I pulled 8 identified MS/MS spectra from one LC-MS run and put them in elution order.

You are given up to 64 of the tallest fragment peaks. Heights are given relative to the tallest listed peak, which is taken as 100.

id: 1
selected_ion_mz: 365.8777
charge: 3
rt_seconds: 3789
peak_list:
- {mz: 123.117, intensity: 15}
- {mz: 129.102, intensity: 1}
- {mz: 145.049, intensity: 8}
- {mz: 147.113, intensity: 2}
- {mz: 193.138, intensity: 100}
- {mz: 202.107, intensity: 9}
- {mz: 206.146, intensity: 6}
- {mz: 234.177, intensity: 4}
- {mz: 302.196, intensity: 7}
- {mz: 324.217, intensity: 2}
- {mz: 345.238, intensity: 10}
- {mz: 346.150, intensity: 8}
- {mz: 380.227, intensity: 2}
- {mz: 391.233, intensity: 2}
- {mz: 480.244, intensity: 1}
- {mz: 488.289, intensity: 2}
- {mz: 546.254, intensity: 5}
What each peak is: y(1) = 147.113, y(3) = 391.233, y(4) = 488.289, b(4) = 380.227, y(1)-H2O = 129.102
Proposed sequence: KPPGLDPPFK (0.90)
Error: -1.1 ppm; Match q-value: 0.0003

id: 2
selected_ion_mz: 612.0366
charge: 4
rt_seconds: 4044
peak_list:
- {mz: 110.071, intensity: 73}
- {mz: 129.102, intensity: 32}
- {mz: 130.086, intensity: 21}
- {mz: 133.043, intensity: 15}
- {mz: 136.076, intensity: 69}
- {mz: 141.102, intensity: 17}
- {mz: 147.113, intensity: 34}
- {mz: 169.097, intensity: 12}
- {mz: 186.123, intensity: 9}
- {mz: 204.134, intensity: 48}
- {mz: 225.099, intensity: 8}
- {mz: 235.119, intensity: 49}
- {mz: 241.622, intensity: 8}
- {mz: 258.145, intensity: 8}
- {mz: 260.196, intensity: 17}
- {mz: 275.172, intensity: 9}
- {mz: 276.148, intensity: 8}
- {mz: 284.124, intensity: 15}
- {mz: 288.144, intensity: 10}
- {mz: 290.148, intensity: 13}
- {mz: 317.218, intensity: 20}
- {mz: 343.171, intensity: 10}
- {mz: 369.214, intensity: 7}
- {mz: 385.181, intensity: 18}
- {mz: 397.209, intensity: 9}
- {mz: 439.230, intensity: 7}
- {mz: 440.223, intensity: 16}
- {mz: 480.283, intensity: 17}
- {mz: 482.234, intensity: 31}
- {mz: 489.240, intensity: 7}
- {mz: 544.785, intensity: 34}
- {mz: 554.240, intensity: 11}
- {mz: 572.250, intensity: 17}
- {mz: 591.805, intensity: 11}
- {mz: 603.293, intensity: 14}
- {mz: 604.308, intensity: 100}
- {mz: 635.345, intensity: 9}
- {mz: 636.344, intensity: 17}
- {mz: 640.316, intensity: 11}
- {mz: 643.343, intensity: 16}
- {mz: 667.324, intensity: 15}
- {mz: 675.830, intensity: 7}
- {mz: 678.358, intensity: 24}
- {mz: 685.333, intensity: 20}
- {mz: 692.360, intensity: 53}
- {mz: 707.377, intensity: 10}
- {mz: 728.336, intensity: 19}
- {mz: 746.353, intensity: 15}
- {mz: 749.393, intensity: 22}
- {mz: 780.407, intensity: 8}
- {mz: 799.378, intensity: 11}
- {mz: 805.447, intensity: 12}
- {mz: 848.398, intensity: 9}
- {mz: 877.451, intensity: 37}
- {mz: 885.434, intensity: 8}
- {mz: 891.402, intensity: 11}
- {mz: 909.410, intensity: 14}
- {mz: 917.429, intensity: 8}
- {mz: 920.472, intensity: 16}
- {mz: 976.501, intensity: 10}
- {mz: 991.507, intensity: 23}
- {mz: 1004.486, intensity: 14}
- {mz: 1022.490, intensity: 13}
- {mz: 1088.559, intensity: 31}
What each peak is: y(1) = 147.113, y(2) = 275.172, y(6) = 643.343, y(7) = 780.407, y(8) = 877.451, y(8)(2+) = 439.230, y(12)(2+) = 640.316, b(2) = 225.099, b(5) = 572.250, b(6) = 685.333, b(6)(2+) = 343.171, b(7) = 848.398, y(1)-H2O = 129.102, y(1)-NH3 = 130.086, y(2)-NH3 = 258.145, b(5)-H2O = 554.240, b(6)-H2O = 667.324, b(8)-H2O = 917.429, int(PHGPVD) = 603.293, Imm-H = 110.071, Imm-C(cam) = 133.043, Imm-Y = 136.076
Proposed sequence: SHLM[Oxidation]SLYSAC[Carbamidomethyl]SSEVPHGPVDQK (0.90)
Error: +3.0 ppm; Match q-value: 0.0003

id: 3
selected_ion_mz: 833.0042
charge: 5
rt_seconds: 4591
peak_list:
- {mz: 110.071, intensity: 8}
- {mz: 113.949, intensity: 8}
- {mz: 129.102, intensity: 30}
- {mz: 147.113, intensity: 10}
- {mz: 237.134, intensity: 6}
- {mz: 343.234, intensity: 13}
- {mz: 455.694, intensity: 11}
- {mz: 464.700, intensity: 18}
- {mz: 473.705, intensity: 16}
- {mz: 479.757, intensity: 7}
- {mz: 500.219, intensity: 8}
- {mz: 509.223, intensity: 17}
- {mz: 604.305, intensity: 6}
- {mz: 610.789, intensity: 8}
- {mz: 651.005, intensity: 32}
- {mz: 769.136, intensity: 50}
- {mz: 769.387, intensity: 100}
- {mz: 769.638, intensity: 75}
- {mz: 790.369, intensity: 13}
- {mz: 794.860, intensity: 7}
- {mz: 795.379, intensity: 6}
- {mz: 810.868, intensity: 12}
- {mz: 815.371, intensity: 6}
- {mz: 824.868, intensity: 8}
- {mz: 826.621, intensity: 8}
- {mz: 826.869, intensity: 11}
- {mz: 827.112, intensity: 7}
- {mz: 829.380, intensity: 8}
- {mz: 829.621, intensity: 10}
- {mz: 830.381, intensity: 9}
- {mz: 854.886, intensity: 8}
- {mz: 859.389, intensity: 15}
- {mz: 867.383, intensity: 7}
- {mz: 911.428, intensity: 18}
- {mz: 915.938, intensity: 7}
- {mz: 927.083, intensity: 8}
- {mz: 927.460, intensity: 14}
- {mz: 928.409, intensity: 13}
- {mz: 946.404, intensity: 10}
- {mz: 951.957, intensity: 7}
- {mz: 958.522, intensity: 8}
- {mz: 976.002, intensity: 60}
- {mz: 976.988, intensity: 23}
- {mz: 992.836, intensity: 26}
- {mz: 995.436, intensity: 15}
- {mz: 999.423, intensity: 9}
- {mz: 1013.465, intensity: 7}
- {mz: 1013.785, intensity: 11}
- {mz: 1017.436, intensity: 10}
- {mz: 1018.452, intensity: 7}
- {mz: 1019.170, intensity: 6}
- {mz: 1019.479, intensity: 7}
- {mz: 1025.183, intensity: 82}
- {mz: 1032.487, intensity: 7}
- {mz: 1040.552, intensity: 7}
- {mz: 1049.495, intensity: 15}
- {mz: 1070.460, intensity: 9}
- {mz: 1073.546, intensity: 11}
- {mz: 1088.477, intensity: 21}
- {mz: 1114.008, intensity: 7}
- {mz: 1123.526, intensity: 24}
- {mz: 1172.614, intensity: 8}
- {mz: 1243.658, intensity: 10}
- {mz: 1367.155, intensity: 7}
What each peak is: y(1) = 147.113, y(3) = 343.234, y(9) = 958.522, y(9)(2+) = 479.757, y(10) = 1073.546, y(11) = 1172.614, y(12) = 1243.658, y(19)(2+) = 976.002, y(19)(3+) = 651.005, y(28)(3+) = 992.836, y(29)(3+) = 1025.183, b(8) = 946.404, b(8)(2+) = 473.705, b(9) = 1017.436, b(9)(2+) = 509.223, b(10) = 1088.477, y(1)-H2O = 129.102, b(8)-H2O(2+) = 464.700, b(9)-H2O = 999.423, b(9)-H2O(2+) = 500.219, b(10)-H2O = 1070.460
Proposed sequence: EEKEEETAAAPPVEEGEEQKPPAAEELAVDTGKAEEPVK (0.90)
Error: +0.9 ppm; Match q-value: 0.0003

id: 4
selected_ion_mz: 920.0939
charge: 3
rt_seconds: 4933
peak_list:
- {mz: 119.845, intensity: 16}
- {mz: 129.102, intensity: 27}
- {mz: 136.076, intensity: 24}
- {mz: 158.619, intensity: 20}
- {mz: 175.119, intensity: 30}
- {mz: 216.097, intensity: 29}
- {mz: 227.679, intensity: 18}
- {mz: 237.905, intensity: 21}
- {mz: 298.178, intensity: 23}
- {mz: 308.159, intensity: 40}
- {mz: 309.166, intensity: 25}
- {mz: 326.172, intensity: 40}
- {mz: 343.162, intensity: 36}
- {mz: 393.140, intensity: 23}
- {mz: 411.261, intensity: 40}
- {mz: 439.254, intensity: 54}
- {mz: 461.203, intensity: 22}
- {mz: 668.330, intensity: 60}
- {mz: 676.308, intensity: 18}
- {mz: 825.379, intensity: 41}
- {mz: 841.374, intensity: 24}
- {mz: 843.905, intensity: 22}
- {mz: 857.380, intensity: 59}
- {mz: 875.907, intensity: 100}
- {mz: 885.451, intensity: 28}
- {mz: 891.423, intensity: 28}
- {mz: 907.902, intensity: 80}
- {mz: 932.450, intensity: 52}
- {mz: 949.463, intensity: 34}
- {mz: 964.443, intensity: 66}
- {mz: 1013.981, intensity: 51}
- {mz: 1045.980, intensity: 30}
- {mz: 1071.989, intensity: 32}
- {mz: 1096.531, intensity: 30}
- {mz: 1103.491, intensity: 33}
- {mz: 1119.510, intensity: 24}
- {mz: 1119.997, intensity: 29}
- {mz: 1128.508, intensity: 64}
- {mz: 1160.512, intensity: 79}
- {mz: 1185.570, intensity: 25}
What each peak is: y(1) = 175.119, y(9) = 949.463, y(15)(2+) = 857.380, y(16)(2+) = 907.902, y(17)(2+) = 964.443, y(18)(2+) = 1045.980, y(19)(2+) = 1103.491, y(20)(2+) = 1160.512, b(3) = 326.172, b(4) = 439.254, b(6) = 668.330, b(20)(2+) = 1119.510, y(6)-NH3 = 676.308, y(9)-CH4SO = 885.451, y(15)-CH4SO(2+) = 825.379, y(16)-CH4SO(2+) = 875.907, y(17)-CH4SO(2+) = 932.450, y(18)-CH4SO(2+) = 1013.981, y(20)-CH4SO(2+) = 1128.508, b(3)-H2O = 308.159, a(3) = 298.178, a(4) = 411.261, int(SQ) = 216.097, int(IND) = 343.162, int(NDY) = 393.140, Imm-Y = 136.076
Proposed sequence: [Gln->pyro-Glu]-QTIINDYITSQQM[Oxidation]HHNAATAM[Oxidation]AQR (0.90)
Error: -0.0 ppm; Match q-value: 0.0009

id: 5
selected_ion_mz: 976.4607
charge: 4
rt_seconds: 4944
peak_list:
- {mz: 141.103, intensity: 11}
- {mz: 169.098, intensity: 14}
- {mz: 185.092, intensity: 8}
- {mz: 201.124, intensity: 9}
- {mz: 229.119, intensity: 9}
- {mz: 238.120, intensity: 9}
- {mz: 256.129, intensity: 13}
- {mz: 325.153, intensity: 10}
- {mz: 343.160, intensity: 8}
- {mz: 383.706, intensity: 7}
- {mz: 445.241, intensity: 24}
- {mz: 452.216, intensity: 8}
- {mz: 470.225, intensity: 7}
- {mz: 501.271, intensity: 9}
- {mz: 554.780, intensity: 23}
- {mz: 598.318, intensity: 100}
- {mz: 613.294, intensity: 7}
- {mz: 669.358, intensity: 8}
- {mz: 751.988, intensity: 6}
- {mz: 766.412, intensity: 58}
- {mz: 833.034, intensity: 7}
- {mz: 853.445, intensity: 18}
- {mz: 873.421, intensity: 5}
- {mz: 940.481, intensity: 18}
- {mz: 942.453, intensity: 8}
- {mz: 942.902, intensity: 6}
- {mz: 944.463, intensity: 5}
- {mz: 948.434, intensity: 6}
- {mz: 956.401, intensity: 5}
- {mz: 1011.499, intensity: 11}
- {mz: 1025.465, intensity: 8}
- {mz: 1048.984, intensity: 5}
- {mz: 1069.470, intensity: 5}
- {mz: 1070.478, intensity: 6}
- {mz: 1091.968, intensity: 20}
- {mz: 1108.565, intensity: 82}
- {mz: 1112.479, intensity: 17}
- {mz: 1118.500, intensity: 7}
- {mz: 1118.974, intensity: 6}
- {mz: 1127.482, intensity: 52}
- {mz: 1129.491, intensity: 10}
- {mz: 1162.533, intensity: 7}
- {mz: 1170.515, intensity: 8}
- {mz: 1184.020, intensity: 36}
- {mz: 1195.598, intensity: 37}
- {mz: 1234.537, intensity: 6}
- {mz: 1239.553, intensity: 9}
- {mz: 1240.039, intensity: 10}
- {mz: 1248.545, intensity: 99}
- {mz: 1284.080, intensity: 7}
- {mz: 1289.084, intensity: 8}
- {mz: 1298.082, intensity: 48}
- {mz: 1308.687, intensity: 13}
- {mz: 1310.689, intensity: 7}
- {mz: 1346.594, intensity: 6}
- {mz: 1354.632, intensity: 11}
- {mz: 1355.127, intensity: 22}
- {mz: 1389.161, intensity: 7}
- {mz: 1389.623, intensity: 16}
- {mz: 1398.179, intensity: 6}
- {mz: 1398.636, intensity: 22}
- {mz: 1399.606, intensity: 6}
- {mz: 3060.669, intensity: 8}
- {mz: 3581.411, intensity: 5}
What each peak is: y(4) = 501.271, y(5) = 598.318, y(6) = 669.358, y(7) = 766.412, y(7)(2+) = 383.706, y(8) = 853.445, y(9) = 940.481, y(10) = 1011.499, y(11) = 1108.565, y(11)(2+) = 554.780, y(12) = 1195.598, y(13) = 1308.687, b(21)(2+) = 1091.968, b(22)(2+) = 1127.482, b(22)(3+) = 751.988, b(23)(2+) = 1184.020, b(24)(2+) = 1248.545, b(25)(2+) = 1298.082, b(26)(2+) = 1354.632, b(22)-NH3(2+) = 1118.974, b(24)-H2O(2+) = 1239.553, b(24)-NH3(2+) = 1240.039, b(25)-H2O(2+) = 1289.084, b(27)-NH3(2+) = 1389.623, int(PA-CO) = 141.103, int(PA) = 169.098, int(PS) = 185.092, int(SL) = 201.124, int(EV) = 229.119, int(SPA-H2O) = 238.120, int(SPA) = 256.129, int(SPAS) = 343.160, int(PPQE) = 452.216, b(26)(2+) 13C = 1355.127
Proposed sequence: GSQSSDSSSSLSSHRYETPSDAIEVISPASSPAPPQEK (0.90)
Error: +1.2 ppm; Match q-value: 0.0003

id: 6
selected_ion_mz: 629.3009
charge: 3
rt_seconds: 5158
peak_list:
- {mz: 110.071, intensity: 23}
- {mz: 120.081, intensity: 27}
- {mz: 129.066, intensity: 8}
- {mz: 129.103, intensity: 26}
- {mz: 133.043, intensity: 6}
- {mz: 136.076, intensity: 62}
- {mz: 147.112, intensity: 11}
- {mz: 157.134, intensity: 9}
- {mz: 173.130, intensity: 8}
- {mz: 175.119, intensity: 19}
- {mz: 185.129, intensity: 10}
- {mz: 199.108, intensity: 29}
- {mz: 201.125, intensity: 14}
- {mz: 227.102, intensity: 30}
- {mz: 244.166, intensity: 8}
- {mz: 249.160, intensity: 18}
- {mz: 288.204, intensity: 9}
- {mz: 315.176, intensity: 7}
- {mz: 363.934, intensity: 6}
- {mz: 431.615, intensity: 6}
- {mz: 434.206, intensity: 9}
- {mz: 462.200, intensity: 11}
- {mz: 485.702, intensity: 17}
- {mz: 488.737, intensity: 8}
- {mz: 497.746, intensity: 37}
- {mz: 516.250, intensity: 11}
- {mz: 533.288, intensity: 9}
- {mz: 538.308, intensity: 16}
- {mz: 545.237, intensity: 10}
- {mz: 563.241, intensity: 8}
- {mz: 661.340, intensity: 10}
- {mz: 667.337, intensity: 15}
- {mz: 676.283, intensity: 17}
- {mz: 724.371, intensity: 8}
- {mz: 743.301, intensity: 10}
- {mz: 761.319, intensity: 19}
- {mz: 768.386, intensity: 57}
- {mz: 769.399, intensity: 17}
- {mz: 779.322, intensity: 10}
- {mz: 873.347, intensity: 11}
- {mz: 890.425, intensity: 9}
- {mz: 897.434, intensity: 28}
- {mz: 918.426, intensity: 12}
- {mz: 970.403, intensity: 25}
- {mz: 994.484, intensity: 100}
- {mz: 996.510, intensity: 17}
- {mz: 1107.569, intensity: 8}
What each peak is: y(1) = 175.119, y(2) = 288.204, y(4) = 538.308, y(5) = 667.337, y(6) = 768.386, y(7) = 897.434, y(8) = 994.484, y(8)(2+) = 497.746, y(9) = 1107.569, b(5) = 462.200, b(6) = 563.241, b(8) = 779.322, y(8)-H2O(2+) = 488.737, b(6)-H2O = 545.237, b(8)-H2O = 761.319, a(5) = 434.206, int(VT-CO) = 173.130, int(PE-CO) = 199.108, int(VT) = 201.125, int(PE) = 227.102, Imm-Y = 136.076
Proposed sequence: M[Oxidation]TGGVTSELPETEYSLR (0.99)
Error: +1.8 ppm; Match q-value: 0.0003

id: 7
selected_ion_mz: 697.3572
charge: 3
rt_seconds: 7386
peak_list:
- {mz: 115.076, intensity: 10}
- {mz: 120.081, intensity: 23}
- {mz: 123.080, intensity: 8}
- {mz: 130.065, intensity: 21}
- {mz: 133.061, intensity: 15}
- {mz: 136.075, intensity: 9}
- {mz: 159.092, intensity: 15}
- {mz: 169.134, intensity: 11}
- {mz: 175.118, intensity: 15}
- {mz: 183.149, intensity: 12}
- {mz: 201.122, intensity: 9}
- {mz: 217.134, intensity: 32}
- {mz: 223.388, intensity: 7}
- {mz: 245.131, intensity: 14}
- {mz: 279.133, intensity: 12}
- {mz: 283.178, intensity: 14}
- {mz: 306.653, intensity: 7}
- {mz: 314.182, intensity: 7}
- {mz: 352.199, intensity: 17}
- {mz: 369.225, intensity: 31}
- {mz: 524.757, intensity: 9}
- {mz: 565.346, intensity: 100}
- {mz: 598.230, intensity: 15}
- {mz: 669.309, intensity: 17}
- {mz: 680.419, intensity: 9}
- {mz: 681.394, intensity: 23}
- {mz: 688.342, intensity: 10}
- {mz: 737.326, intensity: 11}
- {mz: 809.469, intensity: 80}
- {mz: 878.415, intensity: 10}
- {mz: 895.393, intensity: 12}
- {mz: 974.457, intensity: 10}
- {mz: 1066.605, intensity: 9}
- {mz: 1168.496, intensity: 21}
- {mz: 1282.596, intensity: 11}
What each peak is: y(1) = 175.118, y(3) = 369.225, y(5) = 565.346, y(5)(2+) = 283.178, y(7) = 809.469, y(10) = 1066.605, b(7) = 737.326, b(11) = 1168.496, y(3)-NH3 = 352.199, a(2) = 183.149, Imm-F = 120.081, Imm-W = 159.092
Proposed sequence: LPGDPPC[Carbamidomethyl]WTSGLPFPVPPR (0.90)
Error: +2.0 ppm; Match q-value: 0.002

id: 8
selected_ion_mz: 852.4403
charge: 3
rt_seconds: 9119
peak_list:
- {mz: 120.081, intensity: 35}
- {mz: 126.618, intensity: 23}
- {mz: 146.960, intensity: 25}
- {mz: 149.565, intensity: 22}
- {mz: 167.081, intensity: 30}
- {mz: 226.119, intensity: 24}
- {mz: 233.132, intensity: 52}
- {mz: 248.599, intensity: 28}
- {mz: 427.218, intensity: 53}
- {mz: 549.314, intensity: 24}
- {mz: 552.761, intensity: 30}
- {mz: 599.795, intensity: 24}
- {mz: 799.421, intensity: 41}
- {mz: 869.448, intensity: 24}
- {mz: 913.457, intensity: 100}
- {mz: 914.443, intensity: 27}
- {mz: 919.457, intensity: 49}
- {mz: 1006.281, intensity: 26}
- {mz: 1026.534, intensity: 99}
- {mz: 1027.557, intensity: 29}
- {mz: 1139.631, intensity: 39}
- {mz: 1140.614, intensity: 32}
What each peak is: y(4) = 549.314, y(6) = 799.421, y(7) = 913.457, y(8) = 1026.534, y(9) = 1139.631, b(8) = 919.457, a(2) = 233.132, Imm-F = 120.081
Proposed sequence: M[Oxidation]IITEDSLPSLEAILNYSIFNR (0.90)
Error: +0.1 ppm; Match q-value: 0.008

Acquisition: Enzyme used for proteolysis: trypsin. Peptides were fragmented with HCD.